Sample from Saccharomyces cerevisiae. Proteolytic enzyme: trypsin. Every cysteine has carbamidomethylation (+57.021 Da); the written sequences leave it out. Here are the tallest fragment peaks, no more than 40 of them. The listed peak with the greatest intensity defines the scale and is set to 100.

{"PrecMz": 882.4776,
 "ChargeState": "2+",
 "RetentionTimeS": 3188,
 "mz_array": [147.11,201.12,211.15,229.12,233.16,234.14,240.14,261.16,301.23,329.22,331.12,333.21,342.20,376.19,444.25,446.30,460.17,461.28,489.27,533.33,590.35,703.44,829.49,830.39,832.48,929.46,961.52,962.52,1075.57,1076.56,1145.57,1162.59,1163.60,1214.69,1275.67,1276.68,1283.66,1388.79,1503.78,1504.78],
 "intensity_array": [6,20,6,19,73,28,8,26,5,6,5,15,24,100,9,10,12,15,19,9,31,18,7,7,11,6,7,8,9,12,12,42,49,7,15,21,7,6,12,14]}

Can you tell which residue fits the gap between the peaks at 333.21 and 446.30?
The gap is 113.09, which matches leucine or isoleucine (L/I), residue mass 113.08.

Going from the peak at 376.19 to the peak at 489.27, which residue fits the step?
Difference 113.08, in line with leucine or isoleucine (L/I) (residue mass 113.08).

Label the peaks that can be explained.
y1+ 147.11 | int LS 201.12 | int ID 229.12 | a2+ 233.16 | y2+ 234.14 | b2+ 261.16 | y3+ 333.21 | int IDL 342.20 | b3+ 376.19 | y4+ 446.30 | int SNEE 460.17 | a4+ 461.28 | b4+ 489.27 | y5+ 533.33 | y6+ 590.35 | y7+ 703.44 | y8+ 832.48 | y9+ 961.52 | y9+ 13C 962.52 | y10+ 1075.57 | y11-NH3+ 1145.57 | y11+ 1162.59 | y11+ 13C 1163.60 | y12+ 1275.67 | y12+ 13C 1276.68 | y13+ 1388.79 | y14+ 1503.78 | y14+ 13C 1504.78

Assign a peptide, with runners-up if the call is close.
FIDLLSNEEIGSLVSK, probability 0.99

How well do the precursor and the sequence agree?
Compared with the calculated m/z (882.4749), the error amounts to +3.0 ppm.

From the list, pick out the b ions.
b2, b3 and b4.